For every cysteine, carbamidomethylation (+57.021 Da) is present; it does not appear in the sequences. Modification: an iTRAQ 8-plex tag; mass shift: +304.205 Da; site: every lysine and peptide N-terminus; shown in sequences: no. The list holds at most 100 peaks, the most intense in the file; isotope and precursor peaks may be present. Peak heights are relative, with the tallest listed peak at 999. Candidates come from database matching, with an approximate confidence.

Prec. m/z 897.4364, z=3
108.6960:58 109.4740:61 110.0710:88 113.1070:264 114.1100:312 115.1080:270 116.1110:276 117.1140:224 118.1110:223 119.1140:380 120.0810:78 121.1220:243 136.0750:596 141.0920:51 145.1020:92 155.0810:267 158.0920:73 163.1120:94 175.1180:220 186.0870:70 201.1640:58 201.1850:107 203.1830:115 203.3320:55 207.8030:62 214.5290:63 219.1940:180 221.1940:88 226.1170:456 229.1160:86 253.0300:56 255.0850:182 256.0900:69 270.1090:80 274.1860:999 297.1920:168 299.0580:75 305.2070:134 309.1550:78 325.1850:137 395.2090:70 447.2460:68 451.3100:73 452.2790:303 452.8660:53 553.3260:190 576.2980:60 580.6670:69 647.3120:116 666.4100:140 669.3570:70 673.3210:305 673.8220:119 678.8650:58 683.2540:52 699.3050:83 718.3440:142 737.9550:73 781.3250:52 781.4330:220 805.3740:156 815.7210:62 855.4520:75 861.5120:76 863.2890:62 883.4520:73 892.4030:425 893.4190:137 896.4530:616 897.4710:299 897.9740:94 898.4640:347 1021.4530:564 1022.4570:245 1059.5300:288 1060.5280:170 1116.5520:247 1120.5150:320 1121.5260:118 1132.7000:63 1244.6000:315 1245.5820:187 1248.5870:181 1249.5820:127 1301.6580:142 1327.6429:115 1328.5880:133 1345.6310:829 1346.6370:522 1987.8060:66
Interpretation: FTLDDYGQTPGAVESSANSGDVR (99%)
Chemical formula: C107[13C]7H176N31[15N]O43
Calculated mass: 2689.2774 Da
Error: +3.7 ppm
Matched intensity: 69%
Peak identities: 113.1070 is reporter ion, 114.1100 is reporter ion, 115.1080 is reporter ion, 116.1110 is reporter ion, 117.1140 is reporter ion, 118.1110 is reporter ion, 119.1140 is reporter ion, 121.1220 is reporter ion, 136.0750 is Y immonium, 155.0810 is internal PG, 158.0920 is y1-NH3, 175.1180 is y1, 186.0870 is internal GQ, 226.1170 is internal PGA, 229.1160 is internal LD, 274.1860 is y2, 325.1850 is internal PGAV, 452.2790 is b1, 553.3260 is b2, 647.3120 is y6, 666.4100 is b3, 673.3210 is y14++, 673.8220 is y14++ iso1, 718.3440 is y7, 781.4330 is b4, 805.3740 is y8, 892.4030 is y9, 1021.4530 is y10, 1022.4570 is y10 iso1, 1059.5300 is b6, 1060.5280 is b6 iso1, 1116.5520 is b7, 1120.5150 is y11, 1121.5260 is y11 iso1, 1244.6000 is b8, 1248.5870 is y13, 1249.5820 is y13 iso1, 1327.6429 is b9-H2O, 1328.5880 is y14-NH3, 1345.6310 is b9, 1346.6370 is b9 iso1

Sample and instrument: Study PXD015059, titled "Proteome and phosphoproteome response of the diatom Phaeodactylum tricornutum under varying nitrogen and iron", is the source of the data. The sample under study is from Phaeodactylum tricornutum. The diatom Phaeodactylum tricornutum was grown under varying iron levels over a diel cycle, or under short-term nitrogen changes with different nitrogen sources. The proteome and phosphoproteome were profiled with iTRAQ labelling to find phosphorylation changes tied to nutrient status. Sample details: material: cells. Enzymatic digestion was performed using trypsin. Note that the instrument was LTQ Orbitrap Velos.